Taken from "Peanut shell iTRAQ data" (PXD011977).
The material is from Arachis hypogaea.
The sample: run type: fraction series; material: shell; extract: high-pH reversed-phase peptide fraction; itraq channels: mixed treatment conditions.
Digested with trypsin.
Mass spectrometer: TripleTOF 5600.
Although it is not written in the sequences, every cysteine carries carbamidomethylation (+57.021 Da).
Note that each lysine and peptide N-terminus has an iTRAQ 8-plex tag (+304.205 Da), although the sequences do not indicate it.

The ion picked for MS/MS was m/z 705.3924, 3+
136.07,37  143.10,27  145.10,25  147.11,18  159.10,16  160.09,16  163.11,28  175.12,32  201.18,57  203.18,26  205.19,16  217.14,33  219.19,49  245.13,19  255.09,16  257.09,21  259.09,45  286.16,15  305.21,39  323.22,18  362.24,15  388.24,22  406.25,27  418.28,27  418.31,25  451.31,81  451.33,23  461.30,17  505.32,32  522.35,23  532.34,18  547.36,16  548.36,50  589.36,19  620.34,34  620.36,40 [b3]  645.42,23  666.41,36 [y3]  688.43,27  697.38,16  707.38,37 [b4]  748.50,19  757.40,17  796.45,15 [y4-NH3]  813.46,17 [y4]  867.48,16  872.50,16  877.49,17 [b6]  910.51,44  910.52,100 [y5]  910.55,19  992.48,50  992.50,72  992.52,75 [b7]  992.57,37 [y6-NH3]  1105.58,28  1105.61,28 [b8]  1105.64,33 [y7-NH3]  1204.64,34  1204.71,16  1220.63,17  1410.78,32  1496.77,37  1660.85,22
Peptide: TVN(+0.98)SLGDLVPFTNK (95%)
Modifications: deamidation on N3 | Theoretical neutral mass: 2113.1880 Da | Precursor error: -15.4 ppm | Bond coverage: 8 of 13 | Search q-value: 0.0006